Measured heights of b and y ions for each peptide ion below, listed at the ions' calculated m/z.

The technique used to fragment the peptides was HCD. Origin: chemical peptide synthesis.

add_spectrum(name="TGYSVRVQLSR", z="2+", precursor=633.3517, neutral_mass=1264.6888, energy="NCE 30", mz=[159.08,175.12,262.15,322.14,375.24,429.27,503.29,546.30,582.83,602.36,664.34,891.47,1004.55,1091.58], height=[12,100,9,24,6,8,11,10,11,57,12,29,46,64], ion=["b2","y1","y2","b3","y3","y7^2","y4","b10^2","y10^2","y5","b6","b8","b9","b10"])

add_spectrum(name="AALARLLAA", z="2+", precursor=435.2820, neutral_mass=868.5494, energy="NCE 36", mz=[143.08,161.09,242.16,256.17,274.18,298.70,327.20,387.26,483.30,543.36,596.39,614.40,709.47,727.48,780.51,798.52], height=[36,34,3,7,1,1,2,1,41,21,37,82,29,100,6,23], ion=["b2","y2","b5^2","b3","y3","b6^2","b4","y4","b5","y5","b6","y6","b7","y7","b8","y8"])

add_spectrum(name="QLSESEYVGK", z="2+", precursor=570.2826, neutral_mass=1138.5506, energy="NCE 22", mz=[147.11,204.13,242.15,303.20,329.18,406.20,449.71,458.22,466.27,506.25,595.31,682.34,811.38,837.36,898.42,936.43,1011.50], height=[4,60,35,19,4,2,41,2,19,2,19,76,25,1,100,3,6], ion=["y1","y2","b2","y3","b3","y7^2","y8^2","b4","y4","y9^2","y5","y6","y7","b7","y8","b8","y9"])

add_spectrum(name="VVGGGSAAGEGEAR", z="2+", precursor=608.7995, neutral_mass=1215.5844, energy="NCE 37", mz=[175.12,199.14,246.16,432.22,618.28,689.32,760.36,847.39,904.41,961.43,1018.45,1117.52], height=[12,17,10,10,30,24,15,11,12,13,100,4], ion=["y1","b2","y2","y4","y6","y7","y8","y9","y10","y11","y12","y13"])

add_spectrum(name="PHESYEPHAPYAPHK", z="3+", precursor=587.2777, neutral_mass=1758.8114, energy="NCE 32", mz=[147.11,191.12,235.12,284.17,356.69,364.16,381.22,460.74,489.21,509.27,524.73,615.32,690.30,698.84,712.38,743.30,763.36,783.41,831.89,840.35,1017.53], height=[42,13,100,10,8,28,38,10,67,49,19,10,27,14,76,39,34,35,17,17,12], ion=["y1","y3^2","b2","y2","y6^2","b3","y3","y8^2","b8^2","y9^2","b9^2","y5","b12^2","y12^2","y6","b6","y13^2","y7","y14^2","b7","y9"])

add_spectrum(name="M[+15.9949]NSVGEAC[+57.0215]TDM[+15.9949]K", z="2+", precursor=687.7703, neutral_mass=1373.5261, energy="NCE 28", mz=[147.11,262.09,294.15,349.12,409.18,448.19,464.18,505.21,510.22,670.25,705.29,741.29,870.33,927.35,1026.42,1081.39,1113.46,1227.50], height=[3,68,18,27,7,8,2,4,9,21,2,29,12,100,31,3,30,5], ion=["y1","b2","y2","b3","y3","b4","y8^2","b5","y4","y5","b7","y6","y7","y8","y9","b10","y10","y11"])

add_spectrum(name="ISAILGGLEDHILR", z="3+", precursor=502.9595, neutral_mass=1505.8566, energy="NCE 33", mz=[175.12,201.12,269.68,272.16,288.20,327.19,385.24,391.71,401.29,448.25,476.76,505.27,538.35,561.82,612.37,618.36,653.37,653.88,697.39,782.42,895.50,952.52,1009.54,1122.63], height=[21,29,2,52,16,3,9,5,13,13,26,100,36,80,5,12,25,11,13,36,7,22,80,31], ion=["y1","b2","y4^2","b3","y2","y5^2","b4","y6^2","y3","y7^2","y8^2","y9^2","y4","y10^2","b7","y11^2","y5","y12^2","y13^2","y6","y7","y8","y9","y10"])

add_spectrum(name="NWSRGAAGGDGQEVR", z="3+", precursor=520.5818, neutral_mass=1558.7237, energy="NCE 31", mz=[175.12,266.15,272.63,274.19,294.66,301.13,336.66,352.17,372.18,380.68,400.69,403.23,409.19,429.20,444.71,486.72,515.23,531.29,544.26,586.79,588.31,601.28,630.31,672.32,703.34,723.35,743.36,760.36,800.38,817.38,857.40,888.42,972.43,1016.48,1029.45,1286.55], height=[12,2,1,17,2,4,2,2,2,1,2,23,3,1,1,1,8,10,1,5,35,2,100,14,12,25,10,11,6,21,4,6,3,2,1,1], ion=["y1","y4^2","b4^2","y2","y5^2","b2","b6^2","y6^2","b7^2","y7^2","b8^2","y3","y8^2","b9^2","y9^2","b10^2","b11^2","y4","b4","y12^2","y5","b5","y13^2","b6","y6","y14^2","b7","y7","b8","y8","b9","y9","b10","y11","b11","b13"])

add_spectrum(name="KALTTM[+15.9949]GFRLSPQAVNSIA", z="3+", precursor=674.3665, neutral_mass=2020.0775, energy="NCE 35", mz=[200.14,203.14,313.22,414.27,511.78,515.32,568.32,611.83,660.36,662.35,724.39,759.91,809.44,866.46,909.98,1222.66], height=[7,20,7,4,2,3,6,34,10,4,61,100,32,21,12,5], ion=["b2","y2","b3","b4","b9^2","b5","b10^2","b11^2","b12^2","b6","b13^2","b14^2","b15^2","b16^2","b17^2","b11"])

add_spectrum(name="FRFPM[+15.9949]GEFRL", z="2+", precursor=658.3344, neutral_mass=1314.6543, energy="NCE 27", mz=[132.10,304.18,433.22,435.27,451.25,506.75,584.80,592.79,621.34,695.33,865.42,881.40,1012.49,1028.47], height=[5,30,12,100,12,14,5,28,5,6,27,72,30,7], ion=["y1","b2","y7^2","y3","b3","y8^2","y9^2","b9^2","y5","b5","y7","b7","y8","b8"])